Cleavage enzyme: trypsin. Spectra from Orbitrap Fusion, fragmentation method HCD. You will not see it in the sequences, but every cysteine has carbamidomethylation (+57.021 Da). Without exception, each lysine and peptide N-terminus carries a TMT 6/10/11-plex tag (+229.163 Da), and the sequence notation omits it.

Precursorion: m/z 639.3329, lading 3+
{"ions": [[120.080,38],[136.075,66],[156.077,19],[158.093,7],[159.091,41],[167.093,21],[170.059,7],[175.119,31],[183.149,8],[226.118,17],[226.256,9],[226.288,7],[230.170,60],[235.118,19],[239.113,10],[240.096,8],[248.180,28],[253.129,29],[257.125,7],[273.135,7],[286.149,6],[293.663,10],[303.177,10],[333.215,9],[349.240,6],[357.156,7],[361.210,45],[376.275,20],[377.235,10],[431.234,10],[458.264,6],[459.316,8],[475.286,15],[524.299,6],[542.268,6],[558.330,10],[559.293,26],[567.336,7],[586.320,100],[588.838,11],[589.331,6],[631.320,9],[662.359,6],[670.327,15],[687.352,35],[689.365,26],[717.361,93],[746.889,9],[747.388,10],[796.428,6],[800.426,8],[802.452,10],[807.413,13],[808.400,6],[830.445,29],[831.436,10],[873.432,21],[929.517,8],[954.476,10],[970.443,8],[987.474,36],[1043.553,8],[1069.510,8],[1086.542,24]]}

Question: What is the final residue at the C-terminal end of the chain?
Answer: It is arginine (R).

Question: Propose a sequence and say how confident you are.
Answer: MPQMIVNWQQQQR
P(correct): 99%
Other possibilities: nothing close

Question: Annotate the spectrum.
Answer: 158.093 = y1-NH3; 159.091 = immonium W; 175.119 = y1; 226.118 = internal PQ; 230.170 = intact tag; 257.125 = internal QQ; 286.149 = y2-NH3; 303.177 = y2; 333.215 = a1; 357.156 = internal PQM; 361.210 = b1; 431.234 = y3; 458.264 = b2; 542.268 = y4-NH3; 558.330 = a3; 559.293 = y4; 586.320 = b3; 670.327 = y5-NH3; 687.352 = y5; 689.365 = a4; 717.361 = b4; 802.452 = a5; 830.445 = b5; 873.432 = y6; 929.517 = b6; 970.443 = y7-NH3; 987.474 = y7; 1043.553 = b7; 1069.510 = y8-NH3; 1086.542 = y8